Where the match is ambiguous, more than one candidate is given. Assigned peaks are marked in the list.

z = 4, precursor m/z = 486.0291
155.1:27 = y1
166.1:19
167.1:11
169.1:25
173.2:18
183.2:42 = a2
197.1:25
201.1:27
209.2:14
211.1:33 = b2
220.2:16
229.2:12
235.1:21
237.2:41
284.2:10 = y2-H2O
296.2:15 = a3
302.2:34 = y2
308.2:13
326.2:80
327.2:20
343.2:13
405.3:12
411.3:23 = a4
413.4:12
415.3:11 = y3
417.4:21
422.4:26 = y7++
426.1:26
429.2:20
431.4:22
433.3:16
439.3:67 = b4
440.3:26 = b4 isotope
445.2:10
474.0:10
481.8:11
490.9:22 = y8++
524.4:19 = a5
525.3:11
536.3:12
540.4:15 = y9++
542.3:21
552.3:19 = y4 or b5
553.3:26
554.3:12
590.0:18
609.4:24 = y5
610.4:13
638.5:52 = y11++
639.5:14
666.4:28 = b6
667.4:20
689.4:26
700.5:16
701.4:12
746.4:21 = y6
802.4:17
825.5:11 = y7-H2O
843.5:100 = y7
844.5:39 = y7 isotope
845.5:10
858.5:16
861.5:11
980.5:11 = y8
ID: LPLDINPVVHPHGHIFK(+8)
Conf.: 99%
Chemical formula: C86[13C]6H141N23[15N]2O21 | Calculated monoisotopic mass: 1940.0876 Da | Precursor error: -0.1 ppm | Explained intensity: 47% | Measured neutral mass: 1940.087 Da

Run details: The sample was sourced from Homo sapiens. Acquisition instrument: Orbitrap Fusion. MS2 resolution: low (0.5 m/z tolerance).